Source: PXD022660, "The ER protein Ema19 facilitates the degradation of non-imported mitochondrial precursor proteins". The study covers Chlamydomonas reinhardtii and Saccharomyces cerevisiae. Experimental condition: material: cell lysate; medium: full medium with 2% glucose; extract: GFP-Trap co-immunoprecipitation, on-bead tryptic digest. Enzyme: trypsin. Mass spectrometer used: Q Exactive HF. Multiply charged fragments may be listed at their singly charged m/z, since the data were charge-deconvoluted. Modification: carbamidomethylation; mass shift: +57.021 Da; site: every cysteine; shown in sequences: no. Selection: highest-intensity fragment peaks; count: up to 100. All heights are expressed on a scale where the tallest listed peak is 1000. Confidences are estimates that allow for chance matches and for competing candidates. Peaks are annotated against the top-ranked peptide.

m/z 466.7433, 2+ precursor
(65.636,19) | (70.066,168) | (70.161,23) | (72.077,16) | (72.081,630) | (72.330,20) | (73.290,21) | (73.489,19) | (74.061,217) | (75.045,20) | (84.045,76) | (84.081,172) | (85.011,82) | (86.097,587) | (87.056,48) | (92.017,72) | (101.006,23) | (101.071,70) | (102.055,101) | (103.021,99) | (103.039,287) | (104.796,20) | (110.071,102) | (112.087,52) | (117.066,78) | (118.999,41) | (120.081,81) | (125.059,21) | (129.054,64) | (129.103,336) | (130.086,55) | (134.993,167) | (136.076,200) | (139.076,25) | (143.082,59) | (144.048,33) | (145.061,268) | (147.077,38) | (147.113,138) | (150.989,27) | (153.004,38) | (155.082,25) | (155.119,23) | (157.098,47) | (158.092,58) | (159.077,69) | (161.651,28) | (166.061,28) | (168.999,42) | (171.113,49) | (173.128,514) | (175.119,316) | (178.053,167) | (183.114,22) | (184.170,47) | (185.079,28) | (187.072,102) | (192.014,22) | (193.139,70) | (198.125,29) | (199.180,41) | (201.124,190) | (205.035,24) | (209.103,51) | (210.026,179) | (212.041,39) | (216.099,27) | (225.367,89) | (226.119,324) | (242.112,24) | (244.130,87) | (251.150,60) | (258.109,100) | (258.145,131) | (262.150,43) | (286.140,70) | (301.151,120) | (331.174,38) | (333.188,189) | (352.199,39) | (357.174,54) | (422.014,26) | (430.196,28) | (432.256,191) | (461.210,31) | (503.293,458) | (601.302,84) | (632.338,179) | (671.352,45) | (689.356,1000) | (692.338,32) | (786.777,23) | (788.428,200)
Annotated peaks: y1 +R 175.119, y2 +S 262.150, y3 +A 333.188, y4 +V 432.256, y5 +A 503.293, y6 +E 632.338, y7 +G 689.356, y8 +V 788.428, b1 +[+43.0058]-T 145.061, b2 +V 244.130, b3 +G 301.151, b4 +E 430.196, y1-NH3 158.092, y7-H2O 671.352, b2-H2O 226.119, a1 117.066, int(VG-CO) 129.103, int(VG) 157.098, int(AS) 159.077, int(AV) 171.113, int(GE) 187.072, int(GEA) 258.109, int(VAS) 258.145, int(VGE) 286.140, int(VGEA) 357.174, immonium V 72.081, immonium T 74.061, immonium E-H2O 84.045, immonium E 102.055, immonium R-NH3 112.087
Match: [+43.0058]-TVGEAVASR (highly likely)
PTMs: carbamylation on the N-terminus; Elemental formula: C37H65N13O15; Intensity explained: 53%; Protein's organism: Saccharomyces cerevisiae; Measured neutral mass: 931.472 Da